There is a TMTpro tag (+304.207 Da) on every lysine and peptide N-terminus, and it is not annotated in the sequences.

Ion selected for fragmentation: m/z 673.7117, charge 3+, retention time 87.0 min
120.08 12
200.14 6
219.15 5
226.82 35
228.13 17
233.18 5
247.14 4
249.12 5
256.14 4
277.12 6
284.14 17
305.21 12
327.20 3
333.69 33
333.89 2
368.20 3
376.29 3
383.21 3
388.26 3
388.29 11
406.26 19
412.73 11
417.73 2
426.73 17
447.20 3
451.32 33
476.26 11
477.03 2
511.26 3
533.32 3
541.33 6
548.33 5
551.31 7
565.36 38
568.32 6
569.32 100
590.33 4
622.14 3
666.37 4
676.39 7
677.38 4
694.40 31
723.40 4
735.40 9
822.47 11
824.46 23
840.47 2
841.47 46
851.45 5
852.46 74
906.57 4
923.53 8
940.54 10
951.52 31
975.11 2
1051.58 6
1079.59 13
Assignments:
  451.32 y1
  565.36 y2
  694.40 y3
  841.47 y4
  940.54 y5
  677.38 y8^2+
  406.26 b1
  569.32 b2
  666.37 b3
  852.46 b4
  951.52 b5
  1079.59 b6
  548.33 y2-NH3
  676.39 y3-H2O
  1051.58 y6-NH3
  551.31 b2-H2O
  541.33 a2
  824.46 a4
  923.53 a5
  200.14 VQ-CO internal
  219.15 VF-CO internal
  228.13 VQ internal
  247.14 VF internal
  249.12 FE-CO internal
  256.14 PW-CO internal
  277.12 FE internal
  284.14 PW internal
  327.20 VQV internal
  383.21 PWV internal
  447.20 YPW internal
  511.26 PWVQ internal
  120.08 Imm-F
  305.21 intact tag
Ranking:
1) TYPWVQVFENK | 0.99
Molecular formula: C84[13C]14H145N17[15N]4O24
Mass error: +0.5 ppm
Explained intensity: 75%
Neutral mass: 2018.113 Da
Order not shown by the fragments: none

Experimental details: Protein cleavage by trypsin. Which instrument? Orbitrap Fusion Lumos.